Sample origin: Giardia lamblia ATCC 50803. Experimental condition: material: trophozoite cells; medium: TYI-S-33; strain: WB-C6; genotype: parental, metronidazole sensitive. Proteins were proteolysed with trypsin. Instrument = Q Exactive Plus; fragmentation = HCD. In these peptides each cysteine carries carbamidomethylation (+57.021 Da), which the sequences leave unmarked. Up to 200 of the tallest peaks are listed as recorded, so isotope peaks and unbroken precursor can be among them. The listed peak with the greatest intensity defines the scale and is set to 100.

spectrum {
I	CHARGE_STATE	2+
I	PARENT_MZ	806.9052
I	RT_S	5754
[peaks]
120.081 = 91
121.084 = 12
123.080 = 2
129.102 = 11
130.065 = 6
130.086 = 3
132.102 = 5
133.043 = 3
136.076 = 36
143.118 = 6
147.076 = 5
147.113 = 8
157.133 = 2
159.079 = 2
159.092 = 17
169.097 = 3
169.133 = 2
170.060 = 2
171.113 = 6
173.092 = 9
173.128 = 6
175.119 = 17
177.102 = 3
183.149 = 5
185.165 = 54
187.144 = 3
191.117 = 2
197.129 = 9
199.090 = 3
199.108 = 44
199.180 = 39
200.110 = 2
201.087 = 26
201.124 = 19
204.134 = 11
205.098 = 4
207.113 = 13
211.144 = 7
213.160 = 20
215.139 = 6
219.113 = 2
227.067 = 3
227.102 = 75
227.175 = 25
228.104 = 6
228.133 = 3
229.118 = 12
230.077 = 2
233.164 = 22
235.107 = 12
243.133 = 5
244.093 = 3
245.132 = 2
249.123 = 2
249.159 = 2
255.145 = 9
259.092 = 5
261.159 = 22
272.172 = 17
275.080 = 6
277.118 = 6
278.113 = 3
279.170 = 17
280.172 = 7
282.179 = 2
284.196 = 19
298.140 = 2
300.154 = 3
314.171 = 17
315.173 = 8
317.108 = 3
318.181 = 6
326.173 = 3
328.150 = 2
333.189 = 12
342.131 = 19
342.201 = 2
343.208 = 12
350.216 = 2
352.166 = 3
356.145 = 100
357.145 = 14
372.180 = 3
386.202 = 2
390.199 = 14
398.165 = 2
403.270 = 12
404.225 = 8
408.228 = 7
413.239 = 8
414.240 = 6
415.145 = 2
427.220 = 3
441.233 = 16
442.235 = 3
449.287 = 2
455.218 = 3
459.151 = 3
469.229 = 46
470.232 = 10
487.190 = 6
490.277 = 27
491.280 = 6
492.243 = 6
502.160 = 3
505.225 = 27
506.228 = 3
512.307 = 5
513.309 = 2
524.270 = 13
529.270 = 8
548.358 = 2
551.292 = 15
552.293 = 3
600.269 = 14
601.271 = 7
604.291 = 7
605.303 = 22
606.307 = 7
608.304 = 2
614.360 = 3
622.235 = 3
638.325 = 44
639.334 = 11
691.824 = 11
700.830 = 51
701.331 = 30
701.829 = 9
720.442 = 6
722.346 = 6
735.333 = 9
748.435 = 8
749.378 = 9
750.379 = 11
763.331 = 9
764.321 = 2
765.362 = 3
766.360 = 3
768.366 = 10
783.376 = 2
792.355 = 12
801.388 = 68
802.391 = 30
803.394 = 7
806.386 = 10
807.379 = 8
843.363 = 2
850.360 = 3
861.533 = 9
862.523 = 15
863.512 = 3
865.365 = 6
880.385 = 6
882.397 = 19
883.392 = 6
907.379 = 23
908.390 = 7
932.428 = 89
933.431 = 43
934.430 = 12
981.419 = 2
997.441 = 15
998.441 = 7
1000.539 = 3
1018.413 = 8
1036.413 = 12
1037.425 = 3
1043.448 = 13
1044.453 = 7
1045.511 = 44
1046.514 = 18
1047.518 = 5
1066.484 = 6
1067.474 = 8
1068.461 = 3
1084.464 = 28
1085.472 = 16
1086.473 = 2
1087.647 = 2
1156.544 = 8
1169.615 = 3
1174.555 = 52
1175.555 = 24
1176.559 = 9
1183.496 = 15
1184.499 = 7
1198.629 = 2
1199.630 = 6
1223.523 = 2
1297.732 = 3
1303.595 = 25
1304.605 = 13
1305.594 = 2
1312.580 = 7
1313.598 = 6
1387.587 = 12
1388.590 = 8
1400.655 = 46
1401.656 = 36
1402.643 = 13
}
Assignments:
ion	m/z
y1 +R	175.119
y3 +SA	333.189
y4 +A	404.225
y5 +F	551.292
y6 +S	638.325
y7 +Y	801.388
y8 +M	932.428
y9 +I	1045.511
y10 +E	1174.555
y11 +E	1303.595
y12 +P	1400.655
y12++	700.830
b2 +IV	213.160
y7-H2O	783.376
y10-H2O	1156.544
y12-H2O++	691.824
a2	185.165
internal-VPE	326.173
internal-PEE	356.145
internal-PEEI	469.229
internal-PEEIM	600.269
internal-PEEIMY	763.331
F immonium	120.081
Y immonium	136.076
F immonium 13C	121.084
internal-PEE 13C	357.145
internal-PEEI 13C	470.232
y5 13C	552.293
internal-PEEIM 13C	601.271
y6 13C	639.334
y12++ 13C	701.331
y12++ 13C2	701.829
y7 13C	802.391
y7 13C2	803.394
y8 13C	933.431
y8 13C2	934.430
y9 13C	1046.514
y9 13C2	1047.518
y10 13C	1175.555
y10 13C2	1176.559
y11 13C	1304.605
y12 13C	1401.656
Call: IVPEEIMYSFASAR [99%]
Modifications: none; Elemental formula: C73H113N17O22S; Monoisotopic mass: 1611.7967 Da; Precursor error: -0.5 ppm; Intensity explained: 47%; Bonds covered: 11 of 13; Source protein: FAD-dependent glycerol-3-phosphate dehydrogenase (GL50803_0016125, A8BBJ1); Residues: 353-366; Order not fixed by the main ion series: I1-V2, S12-A13